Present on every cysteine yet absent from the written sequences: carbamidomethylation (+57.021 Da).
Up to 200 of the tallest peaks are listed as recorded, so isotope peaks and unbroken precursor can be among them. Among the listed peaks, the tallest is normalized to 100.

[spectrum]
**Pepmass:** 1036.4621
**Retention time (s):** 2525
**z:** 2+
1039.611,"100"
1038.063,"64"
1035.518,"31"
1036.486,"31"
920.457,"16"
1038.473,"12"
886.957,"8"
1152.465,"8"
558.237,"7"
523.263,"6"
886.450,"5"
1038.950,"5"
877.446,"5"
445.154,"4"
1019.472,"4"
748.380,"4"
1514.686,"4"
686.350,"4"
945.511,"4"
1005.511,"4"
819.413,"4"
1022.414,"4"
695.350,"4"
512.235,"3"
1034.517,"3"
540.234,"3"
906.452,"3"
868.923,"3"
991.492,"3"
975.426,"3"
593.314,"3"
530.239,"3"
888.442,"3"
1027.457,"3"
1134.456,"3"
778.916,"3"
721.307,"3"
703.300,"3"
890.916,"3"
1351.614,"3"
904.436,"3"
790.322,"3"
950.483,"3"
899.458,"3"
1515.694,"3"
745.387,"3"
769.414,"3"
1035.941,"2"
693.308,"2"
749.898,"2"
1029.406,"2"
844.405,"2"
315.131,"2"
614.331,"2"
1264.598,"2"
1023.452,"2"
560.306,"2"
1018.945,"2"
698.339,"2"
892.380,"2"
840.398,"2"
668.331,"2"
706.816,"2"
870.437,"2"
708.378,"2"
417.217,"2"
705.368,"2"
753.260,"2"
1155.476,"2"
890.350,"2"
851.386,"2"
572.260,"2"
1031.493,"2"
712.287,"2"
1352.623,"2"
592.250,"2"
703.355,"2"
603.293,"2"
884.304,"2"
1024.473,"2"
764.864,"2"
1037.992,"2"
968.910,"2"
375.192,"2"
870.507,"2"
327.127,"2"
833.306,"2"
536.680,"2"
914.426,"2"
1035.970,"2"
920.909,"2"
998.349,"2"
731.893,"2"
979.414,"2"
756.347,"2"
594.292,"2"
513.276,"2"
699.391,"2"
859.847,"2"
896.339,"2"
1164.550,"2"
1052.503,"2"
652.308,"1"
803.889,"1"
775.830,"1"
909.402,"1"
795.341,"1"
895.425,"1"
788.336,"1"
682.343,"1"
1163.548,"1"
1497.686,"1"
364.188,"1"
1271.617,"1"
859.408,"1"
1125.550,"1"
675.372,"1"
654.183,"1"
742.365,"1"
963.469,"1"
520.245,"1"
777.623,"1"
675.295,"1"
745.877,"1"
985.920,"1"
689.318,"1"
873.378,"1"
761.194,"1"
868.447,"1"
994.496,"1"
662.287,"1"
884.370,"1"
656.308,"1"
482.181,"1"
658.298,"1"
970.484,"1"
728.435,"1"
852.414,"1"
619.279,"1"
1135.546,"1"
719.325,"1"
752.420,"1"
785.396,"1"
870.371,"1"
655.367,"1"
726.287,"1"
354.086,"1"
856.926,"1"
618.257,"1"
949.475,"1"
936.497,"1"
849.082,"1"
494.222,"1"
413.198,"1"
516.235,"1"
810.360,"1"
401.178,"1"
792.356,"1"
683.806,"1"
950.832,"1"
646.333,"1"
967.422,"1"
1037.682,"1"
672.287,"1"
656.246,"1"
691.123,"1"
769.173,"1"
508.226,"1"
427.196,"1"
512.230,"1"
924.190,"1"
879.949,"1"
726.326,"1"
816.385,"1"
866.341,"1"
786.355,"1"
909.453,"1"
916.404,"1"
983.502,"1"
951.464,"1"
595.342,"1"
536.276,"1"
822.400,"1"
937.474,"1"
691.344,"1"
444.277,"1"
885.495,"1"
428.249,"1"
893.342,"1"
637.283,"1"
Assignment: (+42.01)-ETGDIYSTNEPQTAFNSR
P(correct): 40%
Other possibilities: none of these (prob. 60%)
Neutral mass: 2070.910 Da
Labelled peaks:
* 445.154 = b4
* 523.263 = y4
* 540.234 = b5-H2O
* 558.237 = b5
* 594.292 = y5
* 693.308 = a6
* 695.350 = y6
* 703.300 = b6-H2O
* 721.307 = b6
* 790.322 = b7-H2O
* 920.457 = y8
* 1027.457 = prec-H2O++
* 1031.493 = y9-H2O
* 1134.456 = b10-H2O
* 1152.465 = b10
* 1163.548 = y10
* 1164.550 = y10 13C
* 1264.598 = y11
* 1351.614 = y12
* 1352.623 = y12 13C
* 1497.686 = y13-NH3
* 1514.686 = y13
* 1515.694 = y13 13C

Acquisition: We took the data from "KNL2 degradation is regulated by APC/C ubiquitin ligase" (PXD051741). This sample is of Arabidopsis thaliana origin. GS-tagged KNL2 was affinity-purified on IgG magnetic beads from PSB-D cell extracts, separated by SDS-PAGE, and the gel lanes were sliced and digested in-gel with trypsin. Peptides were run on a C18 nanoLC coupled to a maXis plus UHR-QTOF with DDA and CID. Conditions of this sample: extract: IgG bead affinity purification, in-gel tryptic digest. The protease used was trypsin. Spectrometer: maXis.